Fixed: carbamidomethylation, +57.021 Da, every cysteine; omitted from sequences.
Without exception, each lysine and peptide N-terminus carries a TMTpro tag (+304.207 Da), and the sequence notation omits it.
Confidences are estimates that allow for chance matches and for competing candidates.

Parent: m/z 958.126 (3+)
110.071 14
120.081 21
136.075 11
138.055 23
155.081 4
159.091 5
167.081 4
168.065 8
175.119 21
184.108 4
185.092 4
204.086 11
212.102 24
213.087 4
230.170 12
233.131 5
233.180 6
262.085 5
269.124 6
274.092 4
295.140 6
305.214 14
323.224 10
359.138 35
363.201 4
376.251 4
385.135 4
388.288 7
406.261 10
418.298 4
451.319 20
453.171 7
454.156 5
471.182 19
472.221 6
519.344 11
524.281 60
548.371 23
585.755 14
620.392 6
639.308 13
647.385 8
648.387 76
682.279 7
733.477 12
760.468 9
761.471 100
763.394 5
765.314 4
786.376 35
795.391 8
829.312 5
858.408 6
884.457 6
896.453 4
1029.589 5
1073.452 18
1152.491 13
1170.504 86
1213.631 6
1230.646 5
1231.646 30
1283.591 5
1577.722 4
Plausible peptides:
* TLEIPGNSDPNM[Oxidation]IPDGDFN[Deamidated]SYVR, likely, 80%
* TLEIPGNSDP[Oxidation]NMIPDGDFN[Deamidated]SYVR, unlikely, 15%
Precursor neutral mass: 2871.356 Da
Marked peaks under the best match:
* 120.081 = immonium F
* 136.075 = immonium Y
* 155.081 = internal-PG
* 175.119 = y1
* 184.108 = internal-PN-28
* 185.092 = internal-DP-28
* 212.102 = internal-PN
* 213.087 = internal-DP
* 262.085 = internal-NM[Oxidation]
* 269.124 = internal-PGN
* 305.214 = whole tag
* 359.138 = internal-PNM[Oxidation]
* 385.135 = internal-PDGD
* 406.261 = b1
* 471.182 = internal-PGNSD
* 472.221 = internal-PNM[Oxidation]I
* 519.344 = b2
* 524.281 = y4
* 585.755 = y10^2
* 620.392 = a3
* 639.308 = y5
* 648.387 = b3
* 733.477 = a4
* 761.471 = b4
* 786.376 = y6
* 1029.589 = b7
* 1073.452 = y9
* 1152.491 = y10-18
* 1170.504 = y10
* 1213.631 = b9-18
* 1231.646 = b9
* 1283.591 = y11
* 1577.722 = y14-64

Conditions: Species: Homo sapiens. Digestion of the proteins employed trypsin. Mass spectrometer: Orbitrap Exploris 480. Fragmentation method: HCD.